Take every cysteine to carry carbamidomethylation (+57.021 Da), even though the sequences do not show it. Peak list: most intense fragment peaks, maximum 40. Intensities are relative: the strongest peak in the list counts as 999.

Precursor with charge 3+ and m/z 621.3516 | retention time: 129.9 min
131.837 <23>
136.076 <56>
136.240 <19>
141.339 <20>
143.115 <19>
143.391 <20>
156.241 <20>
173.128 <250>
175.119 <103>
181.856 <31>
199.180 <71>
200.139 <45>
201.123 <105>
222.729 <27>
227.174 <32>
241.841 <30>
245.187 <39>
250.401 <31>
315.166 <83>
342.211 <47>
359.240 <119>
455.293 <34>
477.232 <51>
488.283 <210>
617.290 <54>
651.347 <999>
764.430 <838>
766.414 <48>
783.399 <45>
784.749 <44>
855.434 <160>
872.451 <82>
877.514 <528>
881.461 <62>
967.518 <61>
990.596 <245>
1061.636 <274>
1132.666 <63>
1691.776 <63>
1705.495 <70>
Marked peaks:
  175.119 y1
  359.240 y3
  488.283 y4
  651.347 y5
  764.430 y6
  877.514 y7
  990.596 y8
  1061.636 y9
  1132.666 y10
  201.123 b2
  315.166 b3
  872.451 b9
  342.211 y3-NH3
  783.399 b8-H2O
  967.518 b10-H2O
  173.128 a2
  199.180 internal LL-CO
  227.174 internal LL
  477.232 internal IYEA
  136.076 imm Y
Sequences that fit:
#1 SLNLSNTAALLIYEALR [0.99]
Mods: none | Theoretical neutral mass: 1861.0309 Da | Backbone bonds with an ion: 11 of 16 | From protein: Putative tRNA (cytidine(34)-2'-O)-methyltransferase (trmL, A0A6B0C4L8) | Residues whose order the peaks leave open: S1-L2, L4-T7, A15-L16

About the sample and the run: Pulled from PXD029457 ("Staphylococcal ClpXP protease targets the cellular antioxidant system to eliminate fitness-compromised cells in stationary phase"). The origin of the sample is Staphylococcus aureus. The enzyme used for digestion was trypsin. The mass spectrometer used for acquisition was Orbitrap Fusion Lumos.